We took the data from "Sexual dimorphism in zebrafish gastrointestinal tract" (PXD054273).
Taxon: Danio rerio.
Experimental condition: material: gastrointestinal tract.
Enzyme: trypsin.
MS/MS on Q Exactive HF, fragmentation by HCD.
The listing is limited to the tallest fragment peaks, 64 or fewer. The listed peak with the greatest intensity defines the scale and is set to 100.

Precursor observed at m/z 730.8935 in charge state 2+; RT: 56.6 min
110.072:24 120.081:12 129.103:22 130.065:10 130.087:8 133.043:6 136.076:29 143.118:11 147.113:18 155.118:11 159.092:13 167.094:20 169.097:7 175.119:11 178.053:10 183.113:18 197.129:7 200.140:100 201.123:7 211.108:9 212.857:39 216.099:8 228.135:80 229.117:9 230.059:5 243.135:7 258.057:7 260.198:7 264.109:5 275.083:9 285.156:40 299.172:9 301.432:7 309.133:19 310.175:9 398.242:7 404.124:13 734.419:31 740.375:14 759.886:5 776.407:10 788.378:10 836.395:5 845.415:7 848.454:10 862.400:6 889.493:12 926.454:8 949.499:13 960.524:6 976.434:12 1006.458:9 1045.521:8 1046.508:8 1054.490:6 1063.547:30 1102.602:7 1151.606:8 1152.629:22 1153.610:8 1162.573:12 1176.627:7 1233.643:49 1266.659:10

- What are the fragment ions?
  147.113 y1+ +K, 310.175 y2+ +Y, 734.419 y6+, 848.454 y7+ +N, 949.499 y8+ +T, 1063.547 y9+ +N, 1176.627 y10+ +I, 1233.643 y11+ +G, 228.135 b2+ +NL, 285.156 b3+ +G, 398.242 b4+ +I, 1151.606 b11+, 129.103 y1-H2O+, 130.087 y1-NH3+, 1045.521 y9-H2O+, 1046.508 y9-NH3+, 211.108 b2-NH3+, 200.140 a2+, 197.129 int PV, 201.123 int DI-CO, 216.099 int NT, 229.117 int DI, 136.076 Imm-Y

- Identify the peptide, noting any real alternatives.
  NLGINTNPVDIYK, probability 0.99

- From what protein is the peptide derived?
  IQ motif-containing GTPase-activating protein 2 (iqgap2, A2CE93), residues 1093 to 1105.